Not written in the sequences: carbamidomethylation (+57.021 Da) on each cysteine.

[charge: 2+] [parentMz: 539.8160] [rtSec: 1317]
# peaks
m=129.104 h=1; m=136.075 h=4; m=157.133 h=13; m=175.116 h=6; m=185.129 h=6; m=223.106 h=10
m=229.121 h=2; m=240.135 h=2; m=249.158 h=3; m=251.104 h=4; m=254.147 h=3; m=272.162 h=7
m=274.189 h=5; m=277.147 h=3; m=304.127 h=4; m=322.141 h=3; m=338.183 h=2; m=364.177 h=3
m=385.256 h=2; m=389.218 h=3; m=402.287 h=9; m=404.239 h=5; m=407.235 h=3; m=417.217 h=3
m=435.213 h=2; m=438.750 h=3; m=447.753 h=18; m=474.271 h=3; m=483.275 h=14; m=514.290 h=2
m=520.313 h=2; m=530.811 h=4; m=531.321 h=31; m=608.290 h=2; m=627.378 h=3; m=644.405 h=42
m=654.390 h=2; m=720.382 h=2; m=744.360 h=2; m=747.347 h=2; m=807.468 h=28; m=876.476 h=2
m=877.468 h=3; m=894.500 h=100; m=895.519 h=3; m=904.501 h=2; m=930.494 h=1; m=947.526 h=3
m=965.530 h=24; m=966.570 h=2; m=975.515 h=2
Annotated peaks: immonium Y at 136.075 | a2+ at 157.133 | y1+ at 175.116 | b2+ at 185.129 | SY-CO internal at 223.106 | SY internal at 251.104 | b3-H2O+ at 254.147 | b3+ at 272.162 | y2+ at 274.189 | ASY-H2O internal at 304.127 | ASY internal at 322.141 | y3-NH3+ at 385.256 | y3+ at 402.287 | y6++ at 404.239 | b4-H2O+ at 417.217 | y7-H2O++ at 438.750 | y7++ at 447.753 | y8-H2O++ at 474.271 | y8++ at 483.275 | y4-NH3+ at 514.290 | precursor-H2O++ at 530.811 | y4+ at 531.321 | y5-NH3+ at 627.378 | y5+ at 644.405 | y6+ at 807.468 | y7-NH3+ at 877.468 | y7+ at 894.500 | b8+ at 904.501 | y8-H2O+ at 947.526 | y8+ at 965.530
Putative peptide: LASYLEKVR
P(correct): 0.99
Formula: C49H83N13O14; Precursor error: -0.7 ppm; Neutral mass: 1077.617 Da; Residues whose order the peaks leave open: none

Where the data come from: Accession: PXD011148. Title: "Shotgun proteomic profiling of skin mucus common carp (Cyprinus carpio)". The sample was sourced from Cyprinus carpio. The sample: material: skin mucus; treatment: non-exposed control; group: non-exposed control. For digestion, trypsin was used. Data acquired on TripleTOF 5600.